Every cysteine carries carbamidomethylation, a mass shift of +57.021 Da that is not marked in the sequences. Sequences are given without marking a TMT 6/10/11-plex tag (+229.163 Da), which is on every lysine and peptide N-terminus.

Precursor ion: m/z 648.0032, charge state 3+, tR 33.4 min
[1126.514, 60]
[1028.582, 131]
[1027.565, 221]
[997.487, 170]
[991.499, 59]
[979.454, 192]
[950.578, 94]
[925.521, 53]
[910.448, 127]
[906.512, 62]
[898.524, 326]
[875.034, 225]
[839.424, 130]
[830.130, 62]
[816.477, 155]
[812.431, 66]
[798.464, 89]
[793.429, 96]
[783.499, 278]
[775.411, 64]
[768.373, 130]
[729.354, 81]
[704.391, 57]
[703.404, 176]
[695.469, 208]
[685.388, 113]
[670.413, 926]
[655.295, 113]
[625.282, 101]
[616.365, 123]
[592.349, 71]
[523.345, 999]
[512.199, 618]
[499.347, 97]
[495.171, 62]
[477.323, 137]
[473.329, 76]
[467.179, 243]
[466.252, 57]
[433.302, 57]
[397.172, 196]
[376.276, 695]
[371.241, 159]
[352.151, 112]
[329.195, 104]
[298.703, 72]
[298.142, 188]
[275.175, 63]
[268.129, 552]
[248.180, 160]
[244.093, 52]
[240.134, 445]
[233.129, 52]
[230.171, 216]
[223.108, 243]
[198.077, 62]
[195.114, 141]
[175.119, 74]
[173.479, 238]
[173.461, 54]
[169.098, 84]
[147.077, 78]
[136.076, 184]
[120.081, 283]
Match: WTVSLFSYNEDPVR, 0.99
Modified residues: only the fixed ones; Elemental formula: C87[13C]4H133N20[15N]O26; Theoretical neutral mass: 1940.9835 Da; Precursor error: +2.2 ppm; Intensity explained: 17%; Bond coverage: 7 of 13; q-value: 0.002; From protein: C-type lectin domain-containing protein (CHLRE_03g155750v5, A0A2K3DW02); Observed mass: 1940.988 Da
Peak annotations: 120.081 = imm F; 136.076 = imm Y; 175.119 = y(1); 230.171 = intact tag; 371.241 = y(3); 616.365 = b(3); 655.295 = y(11)-NH3++; 685.388 = b(4)-H2O; 703.404 = b(4); 729.354 = y(6); 798.464 = b(5)-H2O; 816.477 = b(5); 979.454 = y(8); 1126.514 = y(9)

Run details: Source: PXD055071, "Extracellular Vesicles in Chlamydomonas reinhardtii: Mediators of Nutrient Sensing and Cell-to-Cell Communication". The specimen is from Chlamydomonas reinhardtii. Sample conditions: material: extracellular vesicles from culture medium. The proteins had been digested by trypsin. Precursors were fragmented using HCD; instrument: Orbitrap Fusion.